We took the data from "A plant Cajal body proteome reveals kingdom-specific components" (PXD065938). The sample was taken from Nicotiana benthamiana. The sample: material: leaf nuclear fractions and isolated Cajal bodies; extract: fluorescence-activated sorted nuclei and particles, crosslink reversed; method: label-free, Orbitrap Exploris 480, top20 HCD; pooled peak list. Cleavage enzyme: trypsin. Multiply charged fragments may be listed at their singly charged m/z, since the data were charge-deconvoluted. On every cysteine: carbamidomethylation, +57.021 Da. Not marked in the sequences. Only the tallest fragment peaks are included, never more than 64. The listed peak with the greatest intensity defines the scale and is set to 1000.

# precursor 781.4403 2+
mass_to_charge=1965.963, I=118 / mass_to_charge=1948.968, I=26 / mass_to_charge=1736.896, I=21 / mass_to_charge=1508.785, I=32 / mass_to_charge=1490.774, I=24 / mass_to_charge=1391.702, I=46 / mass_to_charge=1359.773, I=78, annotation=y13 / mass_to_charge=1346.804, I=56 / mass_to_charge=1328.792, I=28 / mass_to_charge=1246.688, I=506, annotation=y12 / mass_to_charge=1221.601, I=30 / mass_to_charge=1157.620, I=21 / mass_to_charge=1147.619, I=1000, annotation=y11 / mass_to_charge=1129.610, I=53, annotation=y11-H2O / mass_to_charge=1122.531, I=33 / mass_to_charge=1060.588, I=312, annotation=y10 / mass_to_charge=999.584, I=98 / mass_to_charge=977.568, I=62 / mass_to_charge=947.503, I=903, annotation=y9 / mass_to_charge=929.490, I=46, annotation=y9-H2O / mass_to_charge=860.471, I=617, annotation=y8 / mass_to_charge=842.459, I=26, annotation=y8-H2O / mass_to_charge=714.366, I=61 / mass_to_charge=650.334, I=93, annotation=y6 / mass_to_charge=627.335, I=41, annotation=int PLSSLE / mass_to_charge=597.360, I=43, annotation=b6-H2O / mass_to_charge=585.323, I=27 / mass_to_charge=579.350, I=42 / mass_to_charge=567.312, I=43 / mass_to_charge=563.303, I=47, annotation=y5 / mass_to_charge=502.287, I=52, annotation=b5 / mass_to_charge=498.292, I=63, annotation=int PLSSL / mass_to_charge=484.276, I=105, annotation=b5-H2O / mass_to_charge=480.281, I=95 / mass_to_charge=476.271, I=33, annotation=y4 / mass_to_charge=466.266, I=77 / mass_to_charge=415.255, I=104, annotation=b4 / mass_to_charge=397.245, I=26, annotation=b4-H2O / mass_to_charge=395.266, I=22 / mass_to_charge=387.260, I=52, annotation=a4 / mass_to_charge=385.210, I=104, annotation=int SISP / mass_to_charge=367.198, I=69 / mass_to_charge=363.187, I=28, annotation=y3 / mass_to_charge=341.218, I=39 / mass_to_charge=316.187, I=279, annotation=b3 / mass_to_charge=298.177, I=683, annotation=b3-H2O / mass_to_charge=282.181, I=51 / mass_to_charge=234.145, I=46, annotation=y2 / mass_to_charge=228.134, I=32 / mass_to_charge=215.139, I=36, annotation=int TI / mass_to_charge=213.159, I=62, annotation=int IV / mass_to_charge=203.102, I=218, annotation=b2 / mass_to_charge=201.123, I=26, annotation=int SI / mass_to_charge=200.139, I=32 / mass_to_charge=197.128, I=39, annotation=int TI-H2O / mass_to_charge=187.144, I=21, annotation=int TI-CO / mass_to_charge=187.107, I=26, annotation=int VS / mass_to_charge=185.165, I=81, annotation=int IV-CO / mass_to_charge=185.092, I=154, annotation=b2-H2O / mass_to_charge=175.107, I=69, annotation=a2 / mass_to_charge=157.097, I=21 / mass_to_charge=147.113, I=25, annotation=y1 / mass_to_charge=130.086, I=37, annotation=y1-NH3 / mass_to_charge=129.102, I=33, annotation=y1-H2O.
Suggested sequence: TTIVSISPLSSLESK
ID confidence: very strong
PTMs: none; Calculated monoisotopic mass: 1560.8611 Da; Mass error: +3.2 ppm; Backbone bonds with an ion: 12 of 14; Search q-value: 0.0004; Measured neutral mass: 1560.866 Da